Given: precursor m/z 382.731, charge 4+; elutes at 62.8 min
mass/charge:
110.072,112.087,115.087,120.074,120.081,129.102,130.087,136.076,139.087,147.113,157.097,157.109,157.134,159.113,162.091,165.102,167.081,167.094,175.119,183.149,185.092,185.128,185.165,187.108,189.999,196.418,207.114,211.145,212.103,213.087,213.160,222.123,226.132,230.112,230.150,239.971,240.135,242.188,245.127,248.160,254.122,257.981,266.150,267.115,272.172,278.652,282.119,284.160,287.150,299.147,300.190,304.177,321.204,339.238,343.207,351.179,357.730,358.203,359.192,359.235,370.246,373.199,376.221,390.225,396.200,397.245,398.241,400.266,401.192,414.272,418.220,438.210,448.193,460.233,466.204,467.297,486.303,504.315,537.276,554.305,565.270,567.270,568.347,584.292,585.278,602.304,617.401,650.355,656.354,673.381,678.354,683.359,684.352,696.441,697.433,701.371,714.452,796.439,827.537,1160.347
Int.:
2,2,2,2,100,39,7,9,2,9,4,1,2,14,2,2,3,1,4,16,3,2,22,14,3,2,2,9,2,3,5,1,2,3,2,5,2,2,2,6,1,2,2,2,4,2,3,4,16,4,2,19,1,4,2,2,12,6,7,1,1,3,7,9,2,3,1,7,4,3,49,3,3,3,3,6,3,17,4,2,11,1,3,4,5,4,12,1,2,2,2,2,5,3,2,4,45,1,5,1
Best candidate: FRNPSVLPLKQTK
Probability correct: 99%
Elemental formula: C70H118N20O18; Monoisotopic mass: 1526.8933 Da; Share of listed intensity explained: 79%; Cleavages seen: 10 of 12; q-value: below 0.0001; From protein: Uncharacterized protein (LtaPh_3654300, A0A640KW84); Stretches of unproven order: F1-R2, P4-S5
Identified fragments:
R-NH3 immonium	112.087
F immonium	120.081
y1-H2O	129.102
y1-NH3	130.087
y1	147.113
int PS-CO	157.097
int SV-CO	159.113
int PS-H2O	167.081
int LP-CO	183.149
int PS	185.092
int VL-CO	185.165
int SV	187.108
int LP	211.145
int NP	212.103
int VL	213.160
int QT	230.112
y2-H2O	230.150
int LK	242.188
y2	248.160
int PSV-H2O	266.150
int PSV	284.160
b2-NH3	287.150
int SVL	300.190
b2	304.177
int PLK	339.238
y6++	357.730
y3-NH3	359.192
int LKQ	370.246
y3	376.221
a3	390.225
int PSVL	397.245
b3-NH3	401.192
y7++	414.272
b3	418.220
int PLKQ	467.297
y4-H2O	486.303
y4	504.315
int PLKQT	568.347
b5-H2O	584.292
b5-NH3	585.278
b5	602.304
y5	617.401
a6	673.381
b6-H2O	683.359
b6-NH3	684.352
y6-H2O	696.441
b6	701.371
y6	714.452
y7	827.537

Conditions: Organisms in this study: Leishmania tarentolae and Trypanosoma cruzi cruzi. Peptides were produced with trypsin as the protease. Spectra from Q Exactive, fragmentation method HCD.